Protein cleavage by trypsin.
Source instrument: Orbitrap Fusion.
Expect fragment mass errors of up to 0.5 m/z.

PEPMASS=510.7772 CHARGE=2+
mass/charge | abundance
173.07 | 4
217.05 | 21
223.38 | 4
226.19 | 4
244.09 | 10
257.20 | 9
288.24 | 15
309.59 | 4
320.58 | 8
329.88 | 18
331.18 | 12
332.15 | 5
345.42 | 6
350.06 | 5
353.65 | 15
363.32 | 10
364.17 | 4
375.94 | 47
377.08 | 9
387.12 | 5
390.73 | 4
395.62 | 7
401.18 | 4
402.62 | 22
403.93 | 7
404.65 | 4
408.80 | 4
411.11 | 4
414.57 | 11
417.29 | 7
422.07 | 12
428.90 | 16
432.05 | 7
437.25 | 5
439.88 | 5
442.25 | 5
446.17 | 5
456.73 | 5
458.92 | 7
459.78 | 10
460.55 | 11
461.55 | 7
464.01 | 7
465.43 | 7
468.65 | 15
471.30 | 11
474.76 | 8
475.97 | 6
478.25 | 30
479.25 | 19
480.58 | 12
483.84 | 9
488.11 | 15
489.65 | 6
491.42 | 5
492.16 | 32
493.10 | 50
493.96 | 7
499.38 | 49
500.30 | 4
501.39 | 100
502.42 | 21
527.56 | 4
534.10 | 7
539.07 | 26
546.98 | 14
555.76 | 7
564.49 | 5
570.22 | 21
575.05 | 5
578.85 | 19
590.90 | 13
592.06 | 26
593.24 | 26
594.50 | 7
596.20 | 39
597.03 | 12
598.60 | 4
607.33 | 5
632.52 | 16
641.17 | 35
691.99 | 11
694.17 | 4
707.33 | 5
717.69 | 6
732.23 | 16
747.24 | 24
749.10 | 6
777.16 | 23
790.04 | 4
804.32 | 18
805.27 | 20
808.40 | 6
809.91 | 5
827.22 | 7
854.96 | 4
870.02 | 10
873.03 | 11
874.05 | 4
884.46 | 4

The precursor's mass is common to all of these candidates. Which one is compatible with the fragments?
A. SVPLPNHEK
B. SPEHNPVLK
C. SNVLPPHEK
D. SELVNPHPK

SELVNPHPK, labeled D. For the b and y ions, the match counts are 5 for A, 7 for B, 4 for C and 11 for D.

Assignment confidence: 95%
Peak labels: [(217.05, "b2"), (244.09, "y2"), (329.88, "b3"), (402.62, "y7++"), (411.11, "b4-H2O"), (428.90, "b4"), (478.25, "y4"), (501.39, "precursor-H2O++"), (575.05, "y5-NH3"), (592.06, "y5"), (777.16, "b7"), (804.32, "y7")]